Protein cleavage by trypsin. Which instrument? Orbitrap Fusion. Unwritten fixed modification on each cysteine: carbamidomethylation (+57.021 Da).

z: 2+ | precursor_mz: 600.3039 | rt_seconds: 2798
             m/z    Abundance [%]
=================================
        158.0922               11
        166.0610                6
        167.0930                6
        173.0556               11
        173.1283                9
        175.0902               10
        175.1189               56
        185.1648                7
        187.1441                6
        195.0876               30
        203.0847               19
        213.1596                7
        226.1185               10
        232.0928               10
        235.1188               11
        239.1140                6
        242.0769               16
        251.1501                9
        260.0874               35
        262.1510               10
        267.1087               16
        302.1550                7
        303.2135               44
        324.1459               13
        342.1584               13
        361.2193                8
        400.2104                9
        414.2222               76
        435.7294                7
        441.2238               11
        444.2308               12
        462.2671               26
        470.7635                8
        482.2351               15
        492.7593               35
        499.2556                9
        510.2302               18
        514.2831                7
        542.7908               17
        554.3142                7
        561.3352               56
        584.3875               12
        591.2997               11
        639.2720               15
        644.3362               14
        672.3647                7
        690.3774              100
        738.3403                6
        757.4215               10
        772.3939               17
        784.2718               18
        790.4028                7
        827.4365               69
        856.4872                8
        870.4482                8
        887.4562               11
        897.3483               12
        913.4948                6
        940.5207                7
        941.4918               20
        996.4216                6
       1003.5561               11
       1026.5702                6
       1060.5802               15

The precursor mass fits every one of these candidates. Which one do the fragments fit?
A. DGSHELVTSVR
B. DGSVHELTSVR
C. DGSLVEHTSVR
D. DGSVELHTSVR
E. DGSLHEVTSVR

E, i.e. DGSLHEVTSVR.

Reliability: 99%
Identified fragments: 158.09 is y1-17 | 173.06 is b2 | 175.12 is y1 | 232.09 is a3 | 239.11 is int HE-28 | 242.08 is b3-18 | 251.15 is int LH | 260.09 is b3 | 267.11 is int HE | 361.22 is y3 | 414.22 is y7(2+) | 462.27 is y4 | 470.76 is y8(2+) | 482.24 is a5 | 510.23 is b5 | 514.28 is y9(2+) | 542.79 is y10(2+) | 561.34 is y5 | 591.30 is precursor-18(2+) | 639.27 is b6 | 672.36 is y6-18 | 690.38 is y6 | 738.34 is b7 | 827.44 is y7 | 940.52 is y8
Likely interfering peptide: HGFVLPEDKR (2+), giving 195.09 is b2 | 303.21 is y2 | 342.16 is b3 | 441.22 is b4 | 644.34 is y5 | 757.42 is y6 | 856.49 is y7 | 1003.56 is y8 | 1060.58 is y9